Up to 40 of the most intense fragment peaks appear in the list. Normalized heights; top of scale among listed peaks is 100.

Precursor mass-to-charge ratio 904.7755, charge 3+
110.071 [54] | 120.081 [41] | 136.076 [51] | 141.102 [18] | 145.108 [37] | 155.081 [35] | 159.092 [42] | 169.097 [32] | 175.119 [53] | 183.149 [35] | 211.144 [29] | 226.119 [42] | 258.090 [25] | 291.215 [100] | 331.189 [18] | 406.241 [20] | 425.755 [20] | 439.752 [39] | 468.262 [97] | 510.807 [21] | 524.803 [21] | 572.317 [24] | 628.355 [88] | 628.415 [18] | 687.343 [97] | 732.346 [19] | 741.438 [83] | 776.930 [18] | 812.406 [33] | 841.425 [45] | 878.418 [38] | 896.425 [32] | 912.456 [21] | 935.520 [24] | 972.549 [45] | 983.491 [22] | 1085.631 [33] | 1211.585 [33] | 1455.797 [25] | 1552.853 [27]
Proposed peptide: (+144.10)-WPSPAEYTPLSQPAFPAFSFGDR
Match probability: 60%
Measured neutral mass: 2711.305 Da
Matched peaks: 175.119 y1, 896.425 y8, 1211.585 y11, 331.189 b1, 812.406 b6, 878.418 y8-18, 120.081 immonium F, 136.076 immonium Y, 159.092 immonium W, 145.108 cleaved tag

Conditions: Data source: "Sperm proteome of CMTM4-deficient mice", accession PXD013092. Derived from Mus musculus. Sample details: material: sperm; itraq mix: Cmtm4 knockout and wild type. Digestion protease: trypsin. Recorded on Q Exactive.